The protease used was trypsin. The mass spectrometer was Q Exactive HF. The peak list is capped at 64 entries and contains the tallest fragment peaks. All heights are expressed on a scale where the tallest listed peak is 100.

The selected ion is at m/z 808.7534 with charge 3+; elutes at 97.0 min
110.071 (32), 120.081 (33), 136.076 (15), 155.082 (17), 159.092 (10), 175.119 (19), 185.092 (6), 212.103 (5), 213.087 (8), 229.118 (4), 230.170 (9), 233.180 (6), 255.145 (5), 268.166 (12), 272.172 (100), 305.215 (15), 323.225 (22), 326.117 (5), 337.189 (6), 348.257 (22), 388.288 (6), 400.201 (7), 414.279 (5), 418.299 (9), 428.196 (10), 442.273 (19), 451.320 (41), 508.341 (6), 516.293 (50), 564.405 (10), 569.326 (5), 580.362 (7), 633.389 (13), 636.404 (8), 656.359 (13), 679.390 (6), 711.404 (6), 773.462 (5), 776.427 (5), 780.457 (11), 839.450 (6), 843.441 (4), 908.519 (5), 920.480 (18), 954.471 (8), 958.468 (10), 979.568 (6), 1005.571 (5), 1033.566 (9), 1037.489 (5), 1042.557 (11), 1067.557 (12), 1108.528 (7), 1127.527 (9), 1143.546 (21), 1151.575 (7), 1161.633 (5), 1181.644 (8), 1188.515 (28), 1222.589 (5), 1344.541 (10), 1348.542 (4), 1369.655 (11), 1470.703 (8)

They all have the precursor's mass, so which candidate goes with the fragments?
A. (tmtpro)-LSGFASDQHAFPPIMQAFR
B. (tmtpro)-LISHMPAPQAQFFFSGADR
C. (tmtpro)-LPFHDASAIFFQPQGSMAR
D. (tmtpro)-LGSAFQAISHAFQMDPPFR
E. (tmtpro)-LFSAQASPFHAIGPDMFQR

(tmtpro)-LGSAFQAISHAFQMDPPFR, listed as D.

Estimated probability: 0.95
Peak labels:
175.119: y1
516.293: y4
1037.489: y8
1108.528: y9
418.299: b1
633.389: b4
780.457: b5
908.519: b6
110.071: Imm-H
120.081: Imm-F
305.215: intact tag